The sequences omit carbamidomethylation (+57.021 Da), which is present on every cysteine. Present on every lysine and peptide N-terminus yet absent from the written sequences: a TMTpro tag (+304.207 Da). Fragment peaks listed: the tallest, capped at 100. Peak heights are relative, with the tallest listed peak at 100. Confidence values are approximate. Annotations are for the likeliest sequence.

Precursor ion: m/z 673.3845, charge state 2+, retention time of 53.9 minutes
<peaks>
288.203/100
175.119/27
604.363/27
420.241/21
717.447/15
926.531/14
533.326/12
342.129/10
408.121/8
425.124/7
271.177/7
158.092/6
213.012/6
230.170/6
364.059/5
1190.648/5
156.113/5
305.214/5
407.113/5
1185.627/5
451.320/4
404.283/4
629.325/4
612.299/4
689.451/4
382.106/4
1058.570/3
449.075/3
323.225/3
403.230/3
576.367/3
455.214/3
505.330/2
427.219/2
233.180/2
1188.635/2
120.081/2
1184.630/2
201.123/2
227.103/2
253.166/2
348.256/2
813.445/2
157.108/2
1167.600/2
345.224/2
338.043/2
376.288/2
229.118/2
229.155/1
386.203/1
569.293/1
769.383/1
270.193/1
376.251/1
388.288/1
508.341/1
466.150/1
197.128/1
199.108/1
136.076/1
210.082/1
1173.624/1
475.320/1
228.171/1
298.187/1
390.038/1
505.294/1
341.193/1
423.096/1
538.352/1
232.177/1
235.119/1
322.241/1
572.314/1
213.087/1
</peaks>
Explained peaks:
y(1) +R: 175.119
y(2) +I: 288.203
y(3) +D: 403.230
y(5) +PE: 629.325
y(7) +AL: 813.445
y(8) +L: 926.531
b(1) +D: 420.241
b(2) +L: 533.326
b(3) +A: 604.363
b(4) +L: 717.447
b(7) +PED: 1058.570
y(1)-H2O: 157.108
y(1)-NH3: 158.092
y(2)-H2O: 270.193
y(2)-NH3: 271.177
y(3)-NH3: 386.203
y(5)-NH3: 612.299
a(2): 505.330
a(3): 576.367
a(4): 689.451
PE-CO internal: 199.108
DI-CO internal: 201.123
PE internal: 227.103
DI internal: 229.118
PED internal: 342.129
LPED internal: 455.214
whole tag: 305.214
ID: DLALPEDIR [very high]
Elemental formula: C53[13C]7H101N13[15N]2O19; Mass error: -2.2 ppm; Backbone bonds with an ion: 7 of 8; Organism: Rattus norvegicus

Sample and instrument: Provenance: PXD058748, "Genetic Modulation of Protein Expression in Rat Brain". organism=Rattus norvegicus. Recorded for this sample: material: whole brain. Digested with trypsin. Which instrument and fragmentation? Orbitrap Fusion and HCD.